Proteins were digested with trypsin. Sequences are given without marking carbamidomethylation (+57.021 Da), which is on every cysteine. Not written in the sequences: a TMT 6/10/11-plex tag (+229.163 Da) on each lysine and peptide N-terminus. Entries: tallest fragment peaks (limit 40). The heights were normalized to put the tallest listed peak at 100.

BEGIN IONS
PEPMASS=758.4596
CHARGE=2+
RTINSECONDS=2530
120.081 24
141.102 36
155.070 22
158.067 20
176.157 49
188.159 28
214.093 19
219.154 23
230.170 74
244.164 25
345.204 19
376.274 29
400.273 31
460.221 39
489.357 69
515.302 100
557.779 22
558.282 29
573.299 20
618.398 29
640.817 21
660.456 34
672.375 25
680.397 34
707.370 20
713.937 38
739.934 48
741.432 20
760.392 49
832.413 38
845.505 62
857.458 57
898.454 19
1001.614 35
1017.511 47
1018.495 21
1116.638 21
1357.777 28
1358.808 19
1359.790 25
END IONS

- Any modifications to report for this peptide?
  No, none.

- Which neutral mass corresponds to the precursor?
  1514.905 Da, obtained as 2 × (m/z − 1.00728).

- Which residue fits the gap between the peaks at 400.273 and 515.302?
  The residue mass of aspartate (D) is 115.027, which matches the gap of 115.029.

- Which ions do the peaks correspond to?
  230.170 -> tag ion; 376.274 -> y1; 400.273 -> b2; 489.357 -> y2; 515.302 -> b3; 857.458 -> b7; 1001.614 -> y8; 1116.638 -> y9

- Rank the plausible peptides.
  GLDGGLDAVIK (0.98)

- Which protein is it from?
  ATP-binding cassette transporter (HaLaN_11904, A0A699YZC2, Haematococcus lacustris), residues 42 to 52.

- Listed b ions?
  b2, b3 and b7.

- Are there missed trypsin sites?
  It has none.